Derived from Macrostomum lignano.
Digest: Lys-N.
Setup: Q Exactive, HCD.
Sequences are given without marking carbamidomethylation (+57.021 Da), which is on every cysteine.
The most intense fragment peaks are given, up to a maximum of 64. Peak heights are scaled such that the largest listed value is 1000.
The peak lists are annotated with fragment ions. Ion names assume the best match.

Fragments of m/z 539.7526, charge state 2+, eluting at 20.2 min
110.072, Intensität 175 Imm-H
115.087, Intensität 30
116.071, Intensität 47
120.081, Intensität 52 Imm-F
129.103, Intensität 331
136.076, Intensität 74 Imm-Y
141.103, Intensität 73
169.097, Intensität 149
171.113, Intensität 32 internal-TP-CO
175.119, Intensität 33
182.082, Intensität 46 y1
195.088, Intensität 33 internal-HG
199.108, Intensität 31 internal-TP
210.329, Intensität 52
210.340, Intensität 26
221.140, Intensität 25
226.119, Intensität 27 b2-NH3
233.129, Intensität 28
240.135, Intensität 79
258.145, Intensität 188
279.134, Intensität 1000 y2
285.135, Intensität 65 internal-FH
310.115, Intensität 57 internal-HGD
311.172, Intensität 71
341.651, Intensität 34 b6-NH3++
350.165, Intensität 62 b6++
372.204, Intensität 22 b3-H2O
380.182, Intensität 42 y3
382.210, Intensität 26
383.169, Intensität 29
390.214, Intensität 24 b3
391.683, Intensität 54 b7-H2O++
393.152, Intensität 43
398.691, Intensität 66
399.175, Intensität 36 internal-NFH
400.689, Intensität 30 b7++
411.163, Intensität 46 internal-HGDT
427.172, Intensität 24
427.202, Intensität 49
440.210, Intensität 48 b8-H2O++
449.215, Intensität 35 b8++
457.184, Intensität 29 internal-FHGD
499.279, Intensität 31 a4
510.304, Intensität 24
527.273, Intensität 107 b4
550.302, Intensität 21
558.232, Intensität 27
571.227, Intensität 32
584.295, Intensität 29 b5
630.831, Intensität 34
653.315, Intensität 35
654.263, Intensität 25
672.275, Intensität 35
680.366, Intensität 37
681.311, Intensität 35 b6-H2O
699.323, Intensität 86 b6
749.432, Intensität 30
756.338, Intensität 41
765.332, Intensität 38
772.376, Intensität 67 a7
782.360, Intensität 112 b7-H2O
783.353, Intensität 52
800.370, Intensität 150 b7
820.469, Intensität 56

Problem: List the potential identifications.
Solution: KNFHGDTPY - 99%

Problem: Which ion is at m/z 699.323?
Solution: The signal at m/z 699.323 is annotated b6: the first 6 residues (KNFHGD), charge 1+.

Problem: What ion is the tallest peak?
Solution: What appears at m/z 279.134 is y2, namely the last 2 residues (PY), charge 1+.

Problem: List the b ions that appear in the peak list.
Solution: b3, b4, b5, b6, b7 and b8.

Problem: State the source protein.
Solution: Calreticulin (BOX15_Mlig004264g3, A0A267FN87), residues 119 to 127.